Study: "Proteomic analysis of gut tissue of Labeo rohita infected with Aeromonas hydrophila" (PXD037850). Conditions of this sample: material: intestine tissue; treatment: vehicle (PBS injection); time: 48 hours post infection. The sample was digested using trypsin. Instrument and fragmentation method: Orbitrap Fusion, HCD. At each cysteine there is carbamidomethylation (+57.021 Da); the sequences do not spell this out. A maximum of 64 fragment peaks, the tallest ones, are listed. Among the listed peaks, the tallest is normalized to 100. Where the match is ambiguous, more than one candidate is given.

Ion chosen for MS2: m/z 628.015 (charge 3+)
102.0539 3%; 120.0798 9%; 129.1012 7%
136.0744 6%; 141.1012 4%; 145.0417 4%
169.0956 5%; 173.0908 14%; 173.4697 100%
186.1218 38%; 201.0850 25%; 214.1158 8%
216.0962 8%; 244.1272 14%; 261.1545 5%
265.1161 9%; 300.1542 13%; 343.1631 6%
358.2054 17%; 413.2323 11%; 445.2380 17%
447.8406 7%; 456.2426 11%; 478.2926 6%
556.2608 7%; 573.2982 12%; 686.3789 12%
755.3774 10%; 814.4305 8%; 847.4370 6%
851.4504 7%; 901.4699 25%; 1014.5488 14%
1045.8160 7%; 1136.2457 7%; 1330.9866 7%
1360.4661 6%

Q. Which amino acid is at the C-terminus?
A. The residue is lysine (K).

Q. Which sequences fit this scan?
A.
* AEVLINDLLSQIQSPNK [0.99]

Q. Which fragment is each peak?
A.
201.09  b2
901.47  y8
445.24  y4
358.21  y3
244.13  y2-NH3
1014.55  y9
173.09  a2
300.15  b3
686.38  y6
573.30  y5
456.24  LIND internal
413.23  b4
755.38  b7
216.10  SQ internal
214.12  y4-H2O 2+
814.43  y7
556.26  y5-NH3
851.45  b8-NH3
129.10  y1-H2O
261.15  y2
102.05  immonium E

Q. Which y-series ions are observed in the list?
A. y2, y3, y4, y5, y6, y7, y8 and y9.

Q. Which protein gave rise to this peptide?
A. Leucine-rich repeat-containing protein 23 (ROHU_022979, A0A498MUR7), residues 527 to 543; the same sequence is also encoded elsewhere (other genes: 2).

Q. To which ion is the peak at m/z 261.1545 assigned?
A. The signal at m/z 261.1545 corresponds to y2, namely the last 2 residues (NK), charge 1+.

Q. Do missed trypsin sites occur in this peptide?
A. None.